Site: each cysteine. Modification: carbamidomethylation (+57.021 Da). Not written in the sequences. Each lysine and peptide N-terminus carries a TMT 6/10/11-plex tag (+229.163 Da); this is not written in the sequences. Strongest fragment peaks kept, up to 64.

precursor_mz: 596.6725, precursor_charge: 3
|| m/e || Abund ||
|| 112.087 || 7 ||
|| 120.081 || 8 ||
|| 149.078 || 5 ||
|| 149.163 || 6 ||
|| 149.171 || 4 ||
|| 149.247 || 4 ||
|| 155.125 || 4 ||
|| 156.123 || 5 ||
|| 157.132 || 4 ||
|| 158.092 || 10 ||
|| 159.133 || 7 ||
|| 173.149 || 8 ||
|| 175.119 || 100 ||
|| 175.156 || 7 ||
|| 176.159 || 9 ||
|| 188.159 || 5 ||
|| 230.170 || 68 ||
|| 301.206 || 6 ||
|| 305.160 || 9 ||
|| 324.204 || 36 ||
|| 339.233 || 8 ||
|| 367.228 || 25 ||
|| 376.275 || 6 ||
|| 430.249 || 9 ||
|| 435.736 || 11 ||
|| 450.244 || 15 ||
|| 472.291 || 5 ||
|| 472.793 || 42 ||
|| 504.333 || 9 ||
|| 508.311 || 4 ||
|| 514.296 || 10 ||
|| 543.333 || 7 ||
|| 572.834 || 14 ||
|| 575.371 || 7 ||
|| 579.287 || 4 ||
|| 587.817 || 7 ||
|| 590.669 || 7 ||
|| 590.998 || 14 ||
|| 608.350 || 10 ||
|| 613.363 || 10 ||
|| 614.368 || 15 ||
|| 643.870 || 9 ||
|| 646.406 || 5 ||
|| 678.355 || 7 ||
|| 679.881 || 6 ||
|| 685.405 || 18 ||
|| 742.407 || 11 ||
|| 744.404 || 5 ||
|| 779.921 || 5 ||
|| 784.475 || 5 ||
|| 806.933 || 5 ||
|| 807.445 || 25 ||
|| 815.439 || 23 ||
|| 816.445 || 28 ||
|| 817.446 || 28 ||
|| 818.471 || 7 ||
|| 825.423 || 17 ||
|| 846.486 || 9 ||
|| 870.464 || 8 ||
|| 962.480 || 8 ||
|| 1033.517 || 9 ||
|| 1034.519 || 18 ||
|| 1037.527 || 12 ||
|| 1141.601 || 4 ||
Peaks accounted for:
imm. R-NH3 112.087
y1-NH3 158.092
y1 175.119
whole tag 230.170
b1 301.206
y3^2 324.204
b2 430.249
b3 543.333
y8^2 587.817
prec-H2O^3 590.669
prec-NH3^3 590.998
b4 614.368
y10^2 679.881
b5 685.405
y11^2 744.404
b6 784.475
b11^2 807.445
b9 1141.601
Candidate: AELAAVNQDKDR, 99%
Formula: C70[13C]8H132N20[15N]2O25 | Calculated monoisotopic mass: 1786.9943 Da | Share of listed intensity explained: 43% | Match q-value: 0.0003 | Measured neutral mass: 1786.996 Da
Likely interfering peptide: EKIDAEAAGAK, 3+, precursor 597.36. Ions: y1 376.275, y3 504.333, y4 575.371, y5 646.406, y7 846.486

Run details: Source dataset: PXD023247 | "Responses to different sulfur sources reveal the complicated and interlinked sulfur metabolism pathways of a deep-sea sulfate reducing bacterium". The material is from Oceanidesulfovibrio marinus. Cells lysed by sonication in 8 M urea; reduced, alkylated, trypsin digested; TMT labelled, pooled; high-pH reverse-phase fractionation; nanoLC-MS/MS on Q Exactive Plus, NSI positive mode, data-dependent acquisition. Experimental condition: run type: fraction series; strain: CS1; material: cells. The protease used was trypsin. Tandem mass spectra were obtained on Q Exactive Plus by means of HCD fragmentation.